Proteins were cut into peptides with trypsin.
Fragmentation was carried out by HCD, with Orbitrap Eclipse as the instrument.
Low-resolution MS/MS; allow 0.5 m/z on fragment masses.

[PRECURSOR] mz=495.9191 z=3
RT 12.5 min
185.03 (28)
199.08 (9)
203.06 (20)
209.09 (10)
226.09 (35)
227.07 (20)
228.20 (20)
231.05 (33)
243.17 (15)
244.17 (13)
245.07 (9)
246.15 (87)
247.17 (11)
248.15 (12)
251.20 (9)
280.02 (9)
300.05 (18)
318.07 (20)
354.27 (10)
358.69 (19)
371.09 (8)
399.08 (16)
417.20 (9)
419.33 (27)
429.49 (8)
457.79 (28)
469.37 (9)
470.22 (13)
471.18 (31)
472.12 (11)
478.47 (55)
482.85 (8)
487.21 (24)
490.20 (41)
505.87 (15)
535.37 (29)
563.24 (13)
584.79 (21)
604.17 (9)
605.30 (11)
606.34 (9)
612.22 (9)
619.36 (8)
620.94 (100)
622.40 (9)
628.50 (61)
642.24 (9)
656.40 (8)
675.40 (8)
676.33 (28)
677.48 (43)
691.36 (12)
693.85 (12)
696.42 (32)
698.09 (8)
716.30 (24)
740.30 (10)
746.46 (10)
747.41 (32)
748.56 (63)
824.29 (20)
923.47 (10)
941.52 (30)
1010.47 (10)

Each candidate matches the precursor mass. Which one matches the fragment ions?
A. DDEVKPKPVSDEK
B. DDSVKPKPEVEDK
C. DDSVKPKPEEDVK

C
Series b and y, matched ions: 4 for A, 13 for B and 16 for C.

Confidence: 99%
Ion assignments: [(620.94, "b11++"), (246.15, "y2+"), (628.50, "y11++"), (490.20, "y4+"), (231.05, "b2+"), (471.18, "y8++"), (941.52, "y8+"), (535.37, "y9++"), (716.30, "y6+"), (584.79, "y10++"), (203.06, "a2+"), (318.07, "b3+"), (358.69, "y6++"), (300.05, "b3-H2O+"), (399.08, "b4-H2O+"), (563.24, "b10++"), (923.47, "y8-H2O+"), (642.24, "b6+"), (417.20, "b4+")]